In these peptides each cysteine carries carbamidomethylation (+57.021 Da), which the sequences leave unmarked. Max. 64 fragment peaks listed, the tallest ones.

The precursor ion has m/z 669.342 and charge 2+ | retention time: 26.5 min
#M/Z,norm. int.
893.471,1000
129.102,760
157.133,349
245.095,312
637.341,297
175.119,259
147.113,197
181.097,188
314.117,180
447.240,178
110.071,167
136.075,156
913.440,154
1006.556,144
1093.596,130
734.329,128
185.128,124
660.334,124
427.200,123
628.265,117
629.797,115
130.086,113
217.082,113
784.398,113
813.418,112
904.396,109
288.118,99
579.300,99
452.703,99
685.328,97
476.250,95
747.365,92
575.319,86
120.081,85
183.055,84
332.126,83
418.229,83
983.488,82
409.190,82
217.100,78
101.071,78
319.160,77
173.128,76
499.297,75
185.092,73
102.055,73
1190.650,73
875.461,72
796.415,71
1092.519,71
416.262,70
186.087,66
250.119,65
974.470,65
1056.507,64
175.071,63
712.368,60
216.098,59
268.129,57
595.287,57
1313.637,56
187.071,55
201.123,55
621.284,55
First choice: M(+15.99)PSLPSYKVGDK, high
Modifications: oxidation on M1 | Calculated monoisotopic mass: 1336.6697 Da | Explained intensity: 54% | Cleavages seen: 8 of 11 | Source protein: Transketolase (TKT, P29401) | Protein positions: 303-314 | Protein's organism: Homo sapiens
Ions assigned:
y1-H2O	129.102
y1-NH3	130.086
imm. Y	136.075
y1	147.113
b2-CH4SO	181.097
a2	217.100
b2	245.095
b3-CH4SO	268.129
b3-H2O	314.117
y3	319.160
b3	332.126
y4	418.229
b4-H2O	427.200
y8(2+)	447.240
PSYK internal	476.250
PSYKV internal	575.319
prec-CH4SO(2+)	637.341
prec-H2O(2+)	660.334
y7	796.415
y8-H2O	875.461
y8	893.471
y9	1006.556
y10	1093.596
y11	1190.650

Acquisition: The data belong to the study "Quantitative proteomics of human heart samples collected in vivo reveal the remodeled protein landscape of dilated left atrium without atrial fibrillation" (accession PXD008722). The sample originates from Homo sapiens. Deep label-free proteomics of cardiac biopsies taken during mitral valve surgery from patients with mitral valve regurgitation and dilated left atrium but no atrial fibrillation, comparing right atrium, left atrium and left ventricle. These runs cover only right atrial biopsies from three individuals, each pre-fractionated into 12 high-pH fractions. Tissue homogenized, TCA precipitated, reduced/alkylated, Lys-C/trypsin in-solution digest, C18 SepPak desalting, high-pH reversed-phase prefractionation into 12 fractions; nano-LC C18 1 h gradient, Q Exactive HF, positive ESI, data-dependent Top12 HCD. The sample: material: right atrium biopsy; clinical group: mitral valve regurgitation; fraction: 11. Digestion of the proteins employed trypsin. Fragmentation method: HCD.